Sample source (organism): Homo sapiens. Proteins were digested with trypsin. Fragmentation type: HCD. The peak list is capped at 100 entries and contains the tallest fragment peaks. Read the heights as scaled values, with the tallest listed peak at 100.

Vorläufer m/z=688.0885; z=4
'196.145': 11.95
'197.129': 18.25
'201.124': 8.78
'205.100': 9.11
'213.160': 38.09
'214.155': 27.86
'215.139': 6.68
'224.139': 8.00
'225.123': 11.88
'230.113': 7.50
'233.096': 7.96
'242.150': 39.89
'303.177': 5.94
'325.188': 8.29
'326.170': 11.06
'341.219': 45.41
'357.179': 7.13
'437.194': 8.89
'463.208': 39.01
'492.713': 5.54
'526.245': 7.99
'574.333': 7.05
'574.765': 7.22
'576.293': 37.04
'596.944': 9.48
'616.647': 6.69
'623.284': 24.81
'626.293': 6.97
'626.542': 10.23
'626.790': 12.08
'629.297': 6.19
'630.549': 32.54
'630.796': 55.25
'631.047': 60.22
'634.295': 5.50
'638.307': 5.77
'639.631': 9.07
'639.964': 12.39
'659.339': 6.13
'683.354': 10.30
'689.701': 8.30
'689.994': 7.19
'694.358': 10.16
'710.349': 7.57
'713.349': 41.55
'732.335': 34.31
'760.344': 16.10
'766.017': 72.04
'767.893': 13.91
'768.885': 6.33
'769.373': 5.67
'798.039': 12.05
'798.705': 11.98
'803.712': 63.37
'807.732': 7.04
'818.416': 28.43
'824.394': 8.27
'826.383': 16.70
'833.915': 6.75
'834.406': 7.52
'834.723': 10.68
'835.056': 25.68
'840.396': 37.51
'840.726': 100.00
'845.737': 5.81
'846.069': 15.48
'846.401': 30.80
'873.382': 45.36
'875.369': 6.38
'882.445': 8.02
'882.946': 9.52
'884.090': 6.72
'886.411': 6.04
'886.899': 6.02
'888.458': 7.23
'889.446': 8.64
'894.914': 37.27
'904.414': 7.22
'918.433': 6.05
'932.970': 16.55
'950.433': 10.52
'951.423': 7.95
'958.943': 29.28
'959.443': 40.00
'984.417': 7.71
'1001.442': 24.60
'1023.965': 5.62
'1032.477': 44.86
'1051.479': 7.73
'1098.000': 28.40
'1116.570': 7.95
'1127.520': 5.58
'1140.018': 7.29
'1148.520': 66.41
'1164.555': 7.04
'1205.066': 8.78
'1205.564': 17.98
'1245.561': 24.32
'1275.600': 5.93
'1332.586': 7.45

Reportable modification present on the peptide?
Yes. Mods: carbamidomethylation on C16 and carbamidomethylation on C19.

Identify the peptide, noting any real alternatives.
VLQLTMFQHRYSPFQC[Carbamidomethyl]HIC[Carbamidomethyl]QR
Match probability: 99%

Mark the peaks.
766.017 y17+++ | 1148.520 y8 | 803.712 y18+++ | 341.219 b3 | 873.382 y6 | 1032.477 y15++ | 713.349 y5 | 959.443 y14++ 13C | 242.150 int(LQ) | 463.208 y3 | 213.160 b2 | 894.914 y13++ | 576.293 y4 | 732.335 y16+++ | 846.401 y19+++ | 958.943 y14++ | 1098.000 y16++ | 214.155 int(LQ-CO) | 623.284 y9++ | 1001.442 y7 | 1245.561 y9 | 197.129 int(LT-H2O) | 1205.564 y18++ 13C | 826.383 y12++ | 639.964 y14+++ 13C | 950.433 y14-NH3++ | 596.944 y13+++ | 205.100 int(TM-CO) | 639.631 y14+++ | 437.194 y6++ | 1205.066 y18++ | 233.096 int(TM) | 984.417 y7-NH3 | 1332.586 y10 | 1140.018 y17-NH3++ | 357.179 y5++ | 884.090 y20+++ | 215.139 int(LT) | 303.177 y2 | 1023.965 y15-NH3++ | 492.713 y7-NH3++

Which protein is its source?
Zinc finger protein Rlf (RLF, Q13129), residues 1159 to 1179.

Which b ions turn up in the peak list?
b2 and b3.

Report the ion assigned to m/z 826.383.
It is y12++ at m/z 826.383: the last 12 residues (RYSPFQCHICQR), charge 2+.